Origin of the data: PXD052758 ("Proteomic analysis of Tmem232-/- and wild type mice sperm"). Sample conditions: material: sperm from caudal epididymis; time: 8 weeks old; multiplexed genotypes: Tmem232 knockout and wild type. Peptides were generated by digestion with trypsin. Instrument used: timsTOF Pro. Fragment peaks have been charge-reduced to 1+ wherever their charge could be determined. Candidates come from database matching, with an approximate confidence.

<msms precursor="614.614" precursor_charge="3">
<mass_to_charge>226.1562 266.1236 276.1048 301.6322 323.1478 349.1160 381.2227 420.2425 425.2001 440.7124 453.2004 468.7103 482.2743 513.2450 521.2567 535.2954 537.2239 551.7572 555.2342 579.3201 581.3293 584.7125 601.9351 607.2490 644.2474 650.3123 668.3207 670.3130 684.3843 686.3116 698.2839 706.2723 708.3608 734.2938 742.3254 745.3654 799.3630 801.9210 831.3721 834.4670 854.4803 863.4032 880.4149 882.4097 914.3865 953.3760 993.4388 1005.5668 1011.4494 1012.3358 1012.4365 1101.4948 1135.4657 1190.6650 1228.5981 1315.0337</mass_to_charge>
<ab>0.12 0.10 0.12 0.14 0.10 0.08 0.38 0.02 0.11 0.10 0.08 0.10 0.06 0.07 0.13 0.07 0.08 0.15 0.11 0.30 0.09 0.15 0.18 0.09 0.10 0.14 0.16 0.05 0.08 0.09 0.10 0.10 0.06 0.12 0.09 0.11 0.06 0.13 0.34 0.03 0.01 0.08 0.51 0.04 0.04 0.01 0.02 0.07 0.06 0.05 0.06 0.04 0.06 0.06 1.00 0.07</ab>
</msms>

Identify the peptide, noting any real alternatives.
CVHQSLYMGDEPTPHK, 99%

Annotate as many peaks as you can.
y3 381.2227
internal EPTP 425.2001
y8 2+ 440.7124
y4 482.2743
b5-H2O 537.2239
b5 555.2342
y5 579.3201
b6-H2O 650.3123
b6 668.3207
y6 708.3608
b7 831.3721
y8-NH3 863.4032
y8 880.4149
y9-H2O 993.4388
y9 1011.4494

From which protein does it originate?
A-kinase anchor protein 3 (Akap3, O88987), residues 155 to 170.

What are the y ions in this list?
y3, y4, y5, y6, y8 and y9.

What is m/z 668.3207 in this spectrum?
The peak at m/z 668.3207 comes from b6, that is, the first 6 residues (CVHQSL), charge 1+.

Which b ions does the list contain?
b5, b6 and b7.